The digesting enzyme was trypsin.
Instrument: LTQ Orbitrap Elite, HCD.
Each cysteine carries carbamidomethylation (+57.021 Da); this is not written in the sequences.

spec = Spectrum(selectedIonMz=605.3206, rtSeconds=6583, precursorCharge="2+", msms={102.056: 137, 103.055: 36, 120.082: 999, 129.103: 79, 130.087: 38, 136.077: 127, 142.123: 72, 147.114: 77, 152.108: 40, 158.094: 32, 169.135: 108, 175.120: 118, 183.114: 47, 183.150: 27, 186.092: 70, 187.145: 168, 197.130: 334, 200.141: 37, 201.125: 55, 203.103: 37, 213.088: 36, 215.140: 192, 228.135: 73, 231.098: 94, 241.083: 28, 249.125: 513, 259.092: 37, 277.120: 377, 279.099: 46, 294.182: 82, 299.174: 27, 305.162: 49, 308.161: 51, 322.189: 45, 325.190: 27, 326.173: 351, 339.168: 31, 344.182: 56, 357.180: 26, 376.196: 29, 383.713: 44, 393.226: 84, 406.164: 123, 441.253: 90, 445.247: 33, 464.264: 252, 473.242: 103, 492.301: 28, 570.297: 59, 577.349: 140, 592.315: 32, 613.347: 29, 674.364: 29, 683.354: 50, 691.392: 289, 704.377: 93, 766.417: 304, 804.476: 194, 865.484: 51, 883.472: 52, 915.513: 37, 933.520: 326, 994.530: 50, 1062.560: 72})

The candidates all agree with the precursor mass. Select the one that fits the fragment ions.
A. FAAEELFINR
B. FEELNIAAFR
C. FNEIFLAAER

Answer: B
Ion types: b and y; matched: 2 for A, 11 for B and 2 for C.

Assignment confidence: high
Matched peaks:
* 120.08 = immonium F
* 249.13 = a2
* 277.12 = b2
* 933.52 = y8
* 691.39 = y6
* 464.26 = y4
* 804.48 = y7
* 577.35 = y5
* 102.06 = immonium E
* 406.16 = b3
* 175.12 = y1
* 231.10 = int EE-CO
* 393.23 = y3
* 228.14 = int LN
* 1062.56 = y9
* 305.16 = y2-NH3
* 322.19 = y2
* 200.14 = int LN-CO
* 915.51 = y8-H2O
* 259.09 = int EE
* 158.09 = y1-NH3
* 339.17 = int ELN-H2O
* 376.20 = y3-NH3
* 674.36 = y6-NH3
* 241.08 = int EE-H2O
* 299.17 = int NIA
* 357.18 = int ELN
Apparently also in the isolation window: LTEVPVEFFK (2+, m/z 604.84): y1 147.11, b2 215.14, y2 294.18, b3 344.18, y3 441.25, y4 570.30, y6 766.42, y7 865.48, y8 994.53